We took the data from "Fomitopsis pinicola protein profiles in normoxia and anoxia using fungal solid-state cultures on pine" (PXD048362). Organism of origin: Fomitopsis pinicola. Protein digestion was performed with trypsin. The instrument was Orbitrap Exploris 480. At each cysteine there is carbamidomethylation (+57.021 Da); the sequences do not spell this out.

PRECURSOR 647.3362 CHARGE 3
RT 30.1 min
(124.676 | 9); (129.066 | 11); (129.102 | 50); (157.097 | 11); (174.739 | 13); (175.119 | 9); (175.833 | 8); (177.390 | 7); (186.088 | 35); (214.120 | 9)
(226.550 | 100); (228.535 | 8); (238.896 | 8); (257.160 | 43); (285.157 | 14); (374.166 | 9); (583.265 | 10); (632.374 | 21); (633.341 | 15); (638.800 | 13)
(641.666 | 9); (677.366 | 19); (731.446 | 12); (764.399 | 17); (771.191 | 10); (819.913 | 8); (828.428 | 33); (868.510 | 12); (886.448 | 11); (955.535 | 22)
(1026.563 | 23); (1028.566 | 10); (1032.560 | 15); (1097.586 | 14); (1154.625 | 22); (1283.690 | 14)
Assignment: GAGVGASSAQGAASHVTTVGVR 99%
Monoisotopic mass: 1938.9872 Da
Residues whose order the peaks leave open: G1-A2, G5-A6, A9-Q10, G11-A12, T17-V21
Fragment assignments: b2 at 129.066 | GV-28 internal at 129.102 | GV internal at 157.097 | y1 at 175.119 | b3 at 186.088 | GVG internal at 214.120 | y2-17 at 257.160 | b4 at 285.157 | SSAQ internal at 374.166 | y6 at 632.374 | parent-17^3 at 641.666 | y14^2 at 677.366 | y7 at 731.446 | y16^2 at 764.399 | y18-17^2 at 819.913 | y18^2 at 828.428 | y8 at 868.510 | y9 at 955.535 | y10 at 1026.563 | y12 at 1154.625